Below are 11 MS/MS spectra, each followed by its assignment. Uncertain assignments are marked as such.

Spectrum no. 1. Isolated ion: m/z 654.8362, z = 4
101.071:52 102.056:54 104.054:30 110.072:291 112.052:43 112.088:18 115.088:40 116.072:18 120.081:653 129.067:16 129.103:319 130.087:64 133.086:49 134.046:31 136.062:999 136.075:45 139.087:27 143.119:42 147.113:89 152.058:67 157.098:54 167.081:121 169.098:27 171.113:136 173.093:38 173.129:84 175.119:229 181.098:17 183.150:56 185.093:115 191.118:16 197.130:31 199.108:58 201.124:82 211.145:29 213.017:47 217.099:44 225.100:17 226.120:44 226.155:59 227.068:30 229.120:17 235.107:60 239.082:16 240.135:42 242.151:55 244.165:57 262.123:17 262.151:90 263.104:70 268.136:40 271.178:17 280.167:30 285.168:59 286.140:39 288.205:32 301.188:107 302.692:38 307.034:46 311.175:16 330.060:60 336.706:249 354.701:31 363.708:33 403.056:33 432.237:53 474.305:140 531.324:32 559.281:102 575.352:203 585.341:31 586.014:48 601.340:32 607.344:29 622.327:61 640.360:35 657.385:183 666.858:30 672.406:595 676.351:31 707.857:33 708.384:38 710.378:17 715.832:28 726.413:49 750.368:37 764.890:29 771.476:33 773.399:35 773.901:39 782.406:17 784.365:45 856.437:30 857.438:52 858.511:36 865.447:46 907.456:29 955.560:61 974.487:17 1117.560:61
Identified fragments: y(1) at 175.119, y(2) at 288.205, y(4) at 474.305, y(5) at 575.352, y(6) at 672.406, y(6)++ at 336.706, y(7) at 771.476, y(8) at 858.511, y(9) at 955.560, b(2) at 285.168, b(3) at 432.237, b(5) at 657.385, y(2)-NH3 at 271.178, b(5)-NH3 at 640.360, b(6)-H3PO4 at 726.413, b(6)-H3PO4++ at 363.708, b(12)-H3PO4++ at 666.858, b(13)-H3PO4++ at 710.378, b(13)-H2O++ at 750.368, b(15)-H3PO4++ at 782.406, a(1) at 101.071, PTS internal at 286.140, immonium H at 110.072, immonium R-NH3 at 112.088, immonium F at 120.081
Interpretation: QRFPKS(ph)PTSALHSGSPSVPTSVLR
Certainty: fairly high
Lower-ranked matches: QRFPKSPTSALHS(ph)GSPSVPTSVLR (very low)
Formula: C111H183N34O37P

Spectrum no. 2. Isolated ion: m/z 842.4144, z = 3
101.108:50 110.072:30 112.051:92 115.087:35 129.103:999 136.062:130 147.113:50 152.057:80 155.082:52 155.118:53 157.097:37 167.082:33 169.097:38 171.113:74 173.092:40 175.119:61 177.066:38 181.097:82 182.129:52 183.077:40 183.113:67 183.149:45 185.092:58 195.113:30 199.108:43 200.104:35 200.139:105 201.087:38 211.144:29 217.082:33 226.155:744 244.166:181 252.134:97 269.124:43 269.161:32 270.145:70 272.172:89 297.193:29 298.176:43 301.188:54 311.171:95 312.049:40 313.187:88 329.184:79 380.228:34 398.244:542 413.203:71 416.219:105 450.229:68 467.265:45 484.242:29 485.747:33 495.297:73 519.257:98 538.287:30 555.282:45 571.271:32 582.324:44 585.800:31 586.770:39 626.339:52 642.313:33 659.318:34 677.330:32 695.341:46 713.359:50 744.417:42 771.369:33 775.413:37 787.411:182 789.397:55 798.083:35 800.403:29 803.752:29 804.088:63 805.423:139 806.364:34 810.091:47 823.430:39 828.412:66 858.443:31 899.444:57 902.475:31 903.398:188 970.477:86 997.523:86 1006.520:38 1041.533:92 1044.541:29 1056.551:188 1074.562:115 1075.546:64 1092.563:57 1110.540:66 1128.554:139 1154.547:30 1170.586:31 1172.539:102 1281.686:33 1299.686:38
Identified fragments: y(1) at 147.113, y(2) at 244.166, y(3) at 301.188, y(4) at 398.244, y(9) at 903.398, y(12) at 1172.539, y(12)++ at 586.770, b(2) at 200.139, b(3) at 329.184, b(4) at 416.219, b(8) at 828.412, b(9) at 899.444, b(9)++ at 450.229, b(10) at 970.477, b(10)++ at 485.747, b(11) at 1041.533, b(12) at 1128.554, y(1)-H2O at 129.103, y(2)-H2O at 226.155, y(4)-H2O at 380.228, y(5)-H3PO4 at 467.265, y(9)-H3PO4 at 805.423, y(12)-H3PO4 at 1074.562, y(12)-H2O at 1154.547, y(13)-NH3++ at 642.313, y(14)-H3PO4 at 1299.686, y(22)-H3PO4++ at 1006.520, b(2)-H2O at 182.129, b(2)-NH3 at 183.113, b(3)-H2O at 311.171, b(12)-H2O at 1110.540, b(24)-H3PO4++ at 1092.563, a(1) at 101.108, PGP internal at 252.134, PTA internal at 270.145, SPL internal at 298.176, SPK internal at 313.187, PLSD internal at 413.203, PLSDA internal at 484.242, PKPTA internal at 495.297, PLSDAA internal at 555.282
Interpretation: KAESPLSDAAASPKPTAPGPSS(ph)PGPK
Certainty: fairly high
Lower-ranked matches: KAESPLSDAAASPKPTAPGPS(ph)SPGPK (very low)
Formula: C106H174N29O40P

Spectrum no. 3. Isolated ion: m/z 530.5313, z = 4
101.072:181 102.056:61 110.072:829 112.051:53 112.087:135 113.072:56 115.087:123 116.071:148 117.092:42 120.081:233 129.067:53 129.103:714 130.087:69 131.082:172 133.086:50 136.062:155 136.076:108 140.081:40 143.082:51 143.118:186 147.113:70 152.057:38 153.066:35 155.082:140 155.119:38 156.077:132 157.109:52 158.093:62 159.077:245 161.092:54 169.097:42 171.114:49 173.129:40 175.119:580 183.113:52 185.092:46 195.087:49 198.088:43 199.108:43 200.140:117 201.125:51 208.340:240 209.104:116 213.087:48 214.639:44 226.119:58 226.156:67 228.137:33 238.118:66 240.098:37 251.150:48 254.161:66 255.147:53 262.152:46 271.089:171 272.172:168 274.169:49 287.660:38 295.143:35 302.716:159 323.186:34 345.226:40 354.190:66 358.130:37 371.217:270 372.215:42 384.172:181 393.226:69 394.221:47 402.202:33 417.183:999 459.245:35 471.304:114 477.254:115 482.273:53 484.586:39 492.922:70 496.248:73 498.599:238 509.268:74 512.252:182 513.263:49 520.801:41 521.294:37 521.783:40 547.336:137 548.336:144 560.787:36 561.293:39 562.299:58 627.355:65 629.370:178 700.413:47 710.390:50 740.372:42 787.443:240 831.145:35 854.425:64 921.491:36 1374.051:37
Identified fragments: y(1) at 175.119, y(2) at 272.172, y(4) at 471.304, y(6) at 629.370, y(7) at 700.413, y(8) at 787.443, y(8)++ at 394.221, y(11)++ at 520.801, b(2) at 159.077, y(1)-H2O at 157.109, y(1)-NH3 at 158.093, y(2)-H2O at 254.161, y(2)-NH3 at 255.147, a(2) at 131.082, immonium R-NH3 at 112.087
Interpretation: TGLGTSRPKT(ph)PGVSASAAKPR
Certainty: low
Lower-ranked matches: TGLGTS(ph)RPKTPGVSASAAKPR (very low); TGLGT(ph)SRPKTPGVSASAAKPR (very low)

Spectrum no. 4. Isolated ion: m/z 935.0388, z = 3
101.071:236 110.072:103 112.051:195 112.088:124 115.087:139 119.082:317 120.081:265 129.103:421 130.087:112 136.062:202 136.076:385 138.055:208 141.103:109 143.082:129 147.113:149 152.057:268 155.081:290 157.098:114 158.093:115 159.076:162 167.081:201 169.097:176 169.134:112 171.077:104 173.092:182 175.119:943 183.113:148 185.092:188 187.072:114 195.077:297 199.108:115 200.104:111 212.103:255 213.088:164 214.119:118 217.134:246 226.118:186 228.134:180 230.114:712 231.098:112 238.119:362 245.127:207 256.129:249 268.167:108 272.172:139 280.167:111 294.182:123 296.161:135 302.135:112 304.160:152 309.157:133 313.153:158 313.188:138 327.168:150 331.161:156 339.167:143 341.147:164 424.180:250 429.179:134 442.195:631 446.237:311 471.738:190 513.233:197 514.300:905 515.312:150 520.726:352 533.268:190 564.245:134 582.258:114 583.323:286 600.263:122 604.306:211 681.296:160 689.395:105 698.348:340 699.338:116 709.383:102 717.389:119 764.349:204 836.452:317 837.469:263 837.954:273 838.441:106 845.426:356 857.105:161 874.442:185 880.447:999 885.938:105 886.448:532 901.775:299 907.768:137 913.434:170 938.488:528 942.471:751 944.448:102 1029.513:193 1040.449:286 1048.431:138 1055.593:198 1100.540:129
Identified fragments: y(1) at 175.119, y(2) at 304.160, y(4) at 514.300, y(5) at 681.296, y(5)++ at 341.147, y(8) at 1040.449, y(8)++ at 520.726, y(9)++ at 564.245, b(2) at 230.114, b(3) at 331.161, y(1)-NH3 at 158.093, y(5)-H3PO4 at 583.323, y(6)-H3PO4 at 698.348, y(7)-H3PO4 at 845.426, y(8)-H3PO4 at 942.471, y(8)-H3PO4++ at 471.738, y(9)-H3PO4 at 1029.513, y(10)-H3PO4 at 1100.540, b(2)-H2O at 212.103, b(2)-NH3 at 213.088, b(3)-H2O at 313.153, b(4)-H2O at 442.195, b(5)-H2O at 513.233, PGT-H2O internal at 238.119, PGT internal at 256.129, TEA internal at 302.135, PGTA internal at 327.168, immonium Q at 101.071, immonium R-NH3 at 112.088, immonium F at 120.081, immonium Y at 136.076
Interpretation: TQTEATSDS(ph)YPGTADASPFDS(ph)PLER
Certainty: very low
Lower-ranked matches: TQTEATSDSYPGT(ph)ADASPFDS(ph)PLER (very low); TQTEATS(ph)DSYPGTADASPFDS(ph)PLER (very low); TQTEAT(ph)SDSYPGTADASPFDS(ph)PLER (very low)

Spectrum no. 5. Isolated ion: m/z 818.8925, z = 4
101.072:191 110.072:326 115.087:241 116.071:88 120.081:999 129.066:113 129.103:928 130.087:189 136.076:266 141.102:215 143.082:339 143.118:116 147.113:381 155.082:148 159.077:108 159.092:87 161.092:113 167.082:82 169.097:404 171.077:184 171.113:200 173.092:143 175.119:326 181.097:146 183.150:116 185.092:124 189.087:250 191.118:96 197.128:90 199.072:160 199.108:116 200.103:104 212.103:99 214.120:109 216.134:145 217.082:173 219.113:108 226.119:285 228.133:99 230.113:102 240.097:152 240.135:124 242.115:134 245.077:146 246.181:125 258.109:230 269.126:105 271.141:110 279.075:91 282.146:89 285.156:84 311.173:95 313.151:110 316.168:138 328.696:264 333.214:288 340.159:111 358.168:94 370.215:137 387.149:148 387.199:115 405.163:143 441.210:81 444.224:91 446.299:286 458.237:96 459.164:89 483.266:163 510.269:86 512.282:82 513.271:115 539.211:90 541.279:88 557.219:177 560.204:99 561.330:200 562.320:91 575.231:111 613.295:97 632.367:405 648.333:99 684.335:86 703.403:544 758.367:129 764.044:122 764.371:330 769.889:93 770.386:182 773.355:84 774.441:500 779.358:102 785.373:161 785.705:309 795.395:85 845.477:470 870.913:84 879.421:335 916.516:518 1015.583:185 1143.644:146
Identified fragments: y(1) at 147.113, y(2) at 246.181, y(3) at 333.214, y(4) at 446.299, y(5) at 561.330, y(6) at 632.367, y(7) at 703.403, y(8) at 774.441, y(9) at 845.477, y(10) at 916.516, y(11) at 1015.583, y(13) at 1143.644, b(2) at 189.087, b(4) at 405.163, y(1)-H2O at 129.103, y(1)-NH3 at 130.087, b(2)-H2O at 171.077, b(3)-H2O at 258.109, b(4)-H2O at 387.149, b(6)-H3PO4 at 575.231, a(2) at 161.092, AAG internal at 200.103, SAA-H2O internal at 212.103, AAA internal at 214.120, SAA internal at 230.113, AAGA internal at 271.141, AAAA internal at 285.156, PAF internal at 316.168, immonium F at 120.081
Interpretation: STSEST(ph)PTPTTPAFAATATSAAGAVAAAAADLSVK
Certainty: very low
Lower-ranked matches: STSESTPTPTT(ph)PAFAATATSAAGAVAAAAADLSVK (very low); STSESTPT(ph)PTTPAFAATATSAAGAVAAAAADLSVK (very low); STSESTPTPT(ph)TPAFAATATSAAGAVAAAAADLSVK (very low)

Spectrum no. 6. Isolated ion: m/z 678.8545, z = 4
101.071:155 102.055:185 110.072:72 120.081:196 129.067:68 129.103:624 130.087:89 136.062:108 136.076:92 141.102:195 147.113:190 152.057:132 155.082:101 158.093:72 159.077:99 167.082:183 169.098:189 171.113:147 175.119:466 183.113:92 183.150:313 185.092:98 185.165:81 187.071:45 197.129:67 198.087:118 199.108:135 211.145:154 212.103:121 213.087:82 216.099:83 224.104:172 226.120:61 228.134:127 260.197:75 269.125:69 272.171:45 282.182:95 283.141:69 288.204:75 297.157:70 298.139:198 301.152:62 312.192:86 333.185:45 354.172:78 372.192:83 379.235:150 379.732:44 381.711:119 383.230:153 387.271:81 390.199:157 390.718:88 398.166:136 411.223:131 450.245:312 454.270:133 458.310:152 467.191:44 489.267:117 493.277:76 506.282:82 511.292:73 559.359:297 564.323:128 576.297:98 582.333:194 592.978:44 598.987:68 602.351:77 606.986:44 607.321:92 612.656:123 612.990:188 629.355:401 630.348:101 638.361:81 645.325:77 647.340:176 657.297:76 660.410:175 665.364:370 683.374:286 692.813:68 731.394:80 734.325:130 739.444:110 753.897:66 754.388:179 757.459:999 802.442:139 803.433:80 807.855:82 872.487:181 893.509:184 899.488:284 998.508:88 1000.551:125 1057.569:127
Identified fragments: y(1) at 175.119, y(2) at 288.204, y(3) at 387.271, y(4) at 458.310, y(5) at 559.359, y(6) at 660.410, y(7) at 757.459, y(7)++ at 379.235, y(8) at 872.487, y(10) at 1000.551, y(11) at 1057.569, b(2) at 199.108, b(3) at 312.192, b(4) at 383.230, b(5) at 454.270, b(6) at 511.292, b(7) at 582.333, b(8) at 683.374, b(10) at 893.509, y(1)-NH3 at 158.093, y(7)-H2O at 739.444, b(6)-H2O at 493.277, b(7)-H2O at 564.323, b(8)-H2O at 665.364, a(2) at 171.113, PGG internal at 212.103, PIA internal at 282.182, PGGA internal at 283.141, AGAT internal at 301.152, PGGAD internal at 398.166, immonium Q at 101.071
Interpretation: TPIAAGATPIVQSALS(ph)PGGADPTTAVLR
Certainty: medium
Lower-ranked matches: TPIAAGATPIVQS(ph)ALSPGGADPTTAVLR (very low)

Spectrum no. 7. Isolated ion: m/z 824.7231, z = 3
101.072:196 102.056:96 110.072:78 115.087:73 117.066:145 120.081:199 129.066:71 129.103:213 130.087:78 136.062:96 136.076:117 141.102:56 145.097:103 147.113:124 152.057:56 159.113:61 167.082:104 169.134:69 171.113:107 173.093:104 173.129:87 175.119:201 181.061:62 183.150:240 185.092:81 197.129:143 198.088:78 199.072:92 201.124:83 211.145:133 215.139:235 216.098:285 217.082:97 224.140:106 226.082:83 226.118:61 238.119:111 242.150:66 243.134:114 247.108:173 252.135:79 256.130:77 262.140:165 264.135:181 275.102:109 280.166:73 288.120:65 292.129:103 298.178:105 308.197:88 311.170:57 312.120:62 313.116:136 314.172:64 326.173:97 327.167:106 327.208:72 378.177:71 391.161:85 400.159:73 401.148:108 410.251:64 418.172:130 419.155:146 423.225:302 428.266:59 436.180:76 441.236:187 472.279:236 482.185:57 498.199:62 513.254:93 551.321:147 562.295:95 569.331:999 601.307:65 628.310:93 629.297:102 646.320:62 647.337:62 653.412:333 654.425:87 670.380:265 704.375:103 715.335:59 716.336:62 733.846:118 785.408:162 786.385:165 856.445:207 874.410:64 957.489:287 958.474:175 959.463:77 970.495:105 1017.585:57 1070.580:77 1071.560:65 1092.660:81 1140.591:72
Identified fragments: y(1) at 147.113, y(2) at 262.140, y(4) at 472.279, y(5) at 569.331, y(6) at 670.380, y(7) at 785.408, y(8) at 856.445, y(9) at 957.489, y(10) at 1070.580, b(2) at 292.129, b(4) at 436.180, b(6) at 646.320, y(1)-H2O at 129.103, y(1)-NH3 at 130.087, y(5)-H2O at 551.321, b(2)-NH3 at 275.102, b(4)-H2O at 418.172, b(4)-NH3 at 419.155, b(6)-H2O at 628.310, b(6)-NH3 at 629.297, b(7)-H2O at 715.335, b(7)-NH3 at 716.336, a(1) at 101.072, a(2) at 264.135, SPL-H2O internal at 280.166, TAD internal at 288.120, SPL internal at 298.178, PPL internal at 308.197, PLD internal at 326.173, PPLD internal at 423.225, immonium Y at 136.076
Interpretation: QYGSPLSSSS(ph)LSQLTADTPPLDK
Certainty: very low
Lower-ranked matches: QYGSPLSSSSLS(ph)QLTADTPPLDK (very low); QYGSPLSSS(ph)SLSQLTADTPPLDK (very low); QYGSPLSS(ph)SSLSQLTADTPPLDK (very low)

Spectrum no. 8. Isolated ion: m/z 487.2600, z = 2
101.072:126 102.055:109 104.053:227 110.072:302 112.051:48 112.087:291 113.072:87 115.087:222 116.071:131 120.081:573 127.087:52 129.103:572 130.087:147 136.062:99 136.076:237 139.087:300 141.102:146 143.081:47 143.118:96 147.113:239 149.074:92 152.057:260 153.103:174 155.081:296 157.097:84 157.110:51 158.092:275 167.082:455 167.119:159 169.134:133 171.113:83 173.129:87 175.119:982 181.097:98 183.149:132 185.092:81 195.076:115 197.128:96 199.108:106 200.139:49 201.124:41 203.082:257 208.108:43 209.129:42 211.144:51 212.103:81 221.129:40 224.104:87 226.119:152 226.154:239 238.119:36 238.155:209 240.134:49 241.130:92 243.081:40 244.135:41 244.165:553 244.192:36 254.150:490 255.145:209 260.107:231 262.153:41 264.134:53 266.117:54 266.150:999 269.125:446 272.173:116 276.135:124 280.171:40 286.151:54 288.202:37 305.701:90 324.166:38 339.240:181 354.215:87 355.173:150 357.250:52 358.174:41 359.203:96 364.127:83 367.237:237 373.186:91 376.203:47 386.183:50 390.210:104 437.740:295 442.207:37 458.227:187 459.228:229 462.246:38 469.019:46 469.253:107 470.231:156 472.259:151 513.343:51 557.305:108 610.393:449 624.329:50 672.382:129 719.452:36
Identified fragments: y(1) at 147.113, y(2) at 244.165, y(3) at 357.250, y(5) at 513.343, y(6) at 610.393, y(6)++ at 305.701, b(3) at 364.127, y(1)-H2O at 129.103, y(1)-NH3 at 130.087, y(2)-H2O at 226.154, y(3)-H2O at 339.240, b(2)-H3PO4 at 167.082, b(3)-H3PO4 at 266.150
Interpretation: S(ph)PVPGVLPK
Certainty: high
Lower-ranked matches: n/a
Formula: C42H73N10O14P

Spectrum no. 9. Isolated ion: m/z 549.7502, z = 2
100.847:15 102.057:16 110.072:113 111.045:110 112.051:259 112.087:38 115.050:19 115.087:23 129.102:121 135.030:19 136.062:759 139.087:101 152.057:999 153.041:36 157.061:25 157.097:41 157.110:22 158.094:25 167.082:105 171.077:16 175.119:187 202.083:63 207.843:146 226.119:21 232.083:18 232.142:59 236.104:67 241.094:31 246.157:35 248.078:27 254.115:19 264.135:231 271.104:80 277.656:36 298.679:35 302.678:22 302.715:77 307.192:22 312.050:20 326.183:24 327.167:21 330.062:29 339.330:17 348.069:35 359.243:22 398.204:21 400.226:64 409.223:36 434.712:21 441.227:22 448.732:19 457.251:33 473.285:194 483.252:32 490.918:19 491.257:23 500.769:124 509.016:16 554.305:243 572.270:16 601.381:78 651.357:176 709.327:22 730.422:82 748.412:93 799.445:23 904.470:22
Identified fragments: y(1) at 175.119, y(2) at 246.157, y(3) at 359.243, y(4) at 473.285, y(5) at 601.381, y(6) at 730.422, b(2) at 202.083, y(1)-H2O at 157.110, y(1)-NH3 at 158.094, y(7)-H3PO4 at 799.445, y(7)-H3PO4++ at 400.226, y(8)-H3PO4++ at 457.251, b(3)-H3PO4 at 271.104, parent-H3PO4++ at 500.769, immonium R-NH3 at 112.087
Interpretation: SNS(ph)EKNLAR
Certainty: high
Lower-ranked matches: n/a
Formula: C40H72N15O19P

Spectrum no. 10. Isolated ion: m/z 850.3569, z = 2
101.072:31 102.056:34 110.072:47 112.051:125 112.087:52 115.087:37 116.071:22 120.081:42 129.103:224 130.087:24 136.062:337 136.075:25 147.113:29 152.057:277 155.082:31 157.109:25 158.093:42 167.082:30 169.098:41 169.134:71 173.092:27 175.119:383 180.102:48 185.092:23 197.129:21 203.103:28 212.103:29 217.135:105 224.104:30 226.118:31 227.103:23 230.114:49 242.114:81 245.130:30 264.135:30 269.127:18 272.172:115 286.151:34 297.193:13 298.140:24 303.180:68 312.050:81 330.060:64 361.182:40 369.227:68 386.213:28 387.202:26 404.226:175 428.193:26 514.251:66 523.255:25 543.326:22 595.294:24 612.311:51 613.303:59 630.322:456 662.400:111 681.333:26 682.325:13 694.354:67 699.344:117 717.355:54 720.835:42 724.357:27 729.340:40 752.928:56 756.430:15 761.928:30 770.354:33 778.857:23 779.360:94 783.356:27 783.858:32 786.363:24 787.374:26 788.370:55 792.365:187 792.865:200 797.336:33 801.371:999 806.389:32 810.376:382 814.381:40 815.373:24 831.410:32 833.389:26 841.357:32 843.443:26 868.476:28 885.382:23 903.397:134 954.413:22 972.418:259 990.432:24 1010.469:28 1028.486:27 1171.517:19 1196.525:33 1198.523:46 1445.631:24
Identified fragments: y(1) at 175.119, y(2) at 303.180, y(3) at 404.226, y(5) at 630.322, b(3) at 242.114, b(8) at 788.370, b(9) at 903.397, y(1)-H2O at 157.109, y(1)-NH3 at 158.093, y(2)-NH3 at 286.151, y(3)-H2O at 386.213, y(3)-NH3 at 387.202, y(5)-H2O at 612.311, y(6)-H3PO4 at 699.344, y(9)-H3PO4++ at 514.251, y(13)-H3PO4++ at 729.340, b(3)-H2O at 224.104, b(5)-H2O at 428.193, b(8)-H2O at 770.354, b(9)-H2O at 885.382, b(10)-H3PO4 at 972.418, b(12)-H3PO4 at 1198.523, parent-H3PO4++ at 801.371, parent-H2O++ at 841.357, GP internal at 155.082, TQ-H2O internal at 212.103, PF-CO internal at 217.135, PE internal at 227.103, TQ internal at 230.114, PF internal at 245.130, immonium Q at 101.072, immonium E at 102.056, immonium R-NH3 at 112.087, immonium F at 120.081
Interpretation: SGPFGEGRDS(ph)PETQR
Certainty: high
Lower-ranked matches: n/a
Formula: C66H103N22O29P

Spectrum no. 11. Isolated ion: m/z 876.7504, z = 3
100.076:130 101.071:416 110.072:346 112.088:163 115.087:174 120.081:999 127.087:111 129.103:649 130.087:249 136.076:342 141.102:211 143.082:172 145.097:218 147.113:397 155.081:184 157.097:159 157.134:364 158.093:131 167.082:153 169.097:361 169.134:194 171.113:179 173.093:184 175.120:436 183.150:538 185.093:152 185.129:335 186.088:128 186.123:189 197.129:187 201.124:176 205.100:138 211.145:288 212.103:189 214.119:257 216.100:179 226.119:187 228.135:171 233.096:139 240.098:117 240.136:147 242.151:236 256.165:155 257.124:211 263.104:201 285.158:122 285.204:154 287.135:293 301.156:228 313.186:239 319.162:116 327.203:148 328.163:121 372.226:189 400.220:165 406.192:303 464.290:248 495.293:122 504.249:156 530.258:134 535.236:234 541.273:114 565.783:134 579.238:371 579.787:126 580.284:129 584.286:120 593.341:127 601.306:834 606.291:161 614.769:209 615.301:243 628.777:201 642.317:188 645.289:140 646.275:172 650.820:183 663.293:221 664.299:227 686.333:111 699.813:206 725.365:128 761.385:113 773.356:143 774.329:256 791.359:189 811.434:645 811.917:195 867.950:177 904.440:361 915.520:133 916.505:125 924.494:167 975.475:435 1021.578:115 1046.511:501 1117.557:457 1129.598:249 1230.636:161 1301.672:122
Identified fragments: y(1) at 147.113, y(3) at 319.162, y(4) at 406.192, y(5) at 535.236, y(6) at 663.293, y(7) at 791.359, y(8) at 904.440, y(9) at 975.475, y(10) at 1046.511, y(11) at 1117.557, y(12) at 1230.636, y(13) at 1301.672, b(2) at 285.204, b(10)++ at 579.238, b(11)++ at 628.777, b(12)++ at 664.299, b(13)++ at 699.813, y(1)-H2O at 129.103, y(1)-NH3 at 130.087, y(6)-H2O at 645.289, y(6)-NH3 at 646.275, y(7)-NH3 at 774.329, b(10)-H3PO4++ at 530.258, b(11)-H3PO4++ at 579.787, b(12)-H3PO4++ at 615.301, b(13)-H3PO4++ at 650.820, AAA internal at 214.119, VAA internal at 242.151, AAL internal at 256.165, ANV internal at 285.158, ALQ internal at 313.186, AALA internal at 327.203, immonium Q at 101.071, immonium R-NH3 at 112.088, b(11)-H3PO4++ 13C at 580.284
Interpretation: RKS(ph)M(ox)TNTGANVAALAAALQQESGDK
Certainty: low
Lower-ranked matches: RKSM(ox)TNT(ph)GANVAALAAALQQESGDK (very low); RKSM(ox)T(ph)NTGANVAALAAALQQESGDK (very low)

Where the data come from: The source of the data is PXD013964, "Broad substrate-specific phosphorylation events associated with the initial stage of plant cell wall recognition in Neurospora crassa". Sample: Neurospora crassa. Proteolysis was carried out with trypsin. Spectra were acquired on Q Exactive.